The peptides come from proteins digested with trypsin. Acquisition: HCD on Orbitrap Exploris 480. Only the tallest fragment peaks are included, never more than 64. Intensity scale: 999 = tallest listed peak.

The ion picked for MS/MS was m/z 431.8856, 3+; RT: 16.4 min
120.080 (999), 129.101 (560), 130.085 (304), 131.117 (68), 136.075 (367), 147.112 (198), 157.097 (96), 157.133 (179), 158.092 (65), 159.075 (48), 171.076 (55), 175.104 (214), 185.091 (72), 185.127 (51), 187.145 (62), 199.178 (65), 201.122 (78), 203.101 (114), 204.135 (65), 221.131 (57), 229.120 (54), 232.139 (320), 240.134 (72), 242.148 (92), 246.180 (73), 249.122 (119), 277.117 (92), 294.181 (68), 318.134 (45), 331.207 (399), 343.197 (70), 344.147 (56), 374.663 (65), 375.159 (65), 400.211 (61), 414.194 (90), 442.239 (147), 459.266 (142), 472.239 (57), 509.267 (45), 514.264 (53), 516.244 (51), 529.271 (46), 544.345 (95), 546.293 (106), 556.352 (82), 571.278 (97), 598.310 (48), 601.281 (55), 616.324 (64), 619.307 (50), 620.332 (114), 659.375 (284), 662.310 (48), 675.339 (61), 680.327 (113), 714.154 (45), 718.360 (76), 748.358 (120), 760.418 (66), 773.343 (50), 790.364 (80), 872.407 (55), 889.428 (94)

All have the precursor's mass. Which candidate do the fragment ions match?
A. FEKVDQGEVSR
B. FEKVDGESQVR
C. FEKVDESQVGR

Candidate C: FEKVDESQVGR.

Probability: 99%
Assigned peaks: [(120.080, "immonium F"), (158.092, "y1-NH3"), (232.139, "y2"), (249.122, "a2"), (277.117, "b2"), (331.207, "y3"), (343.197, "internal-KVD"), (442.239, "y4-NH3"), (459.266, "y4"), (472.239, "internal-EKVD"), (509.267, "y9 2+"), (529.271, "y5-NH3"), (546.293, "y5"), (619.307, "b5"), (675.339, "y6"), (773.343, "y7-NH3"), (790.364, "y7"), (872.407, "y8-NH3"), (889.428, "y8")]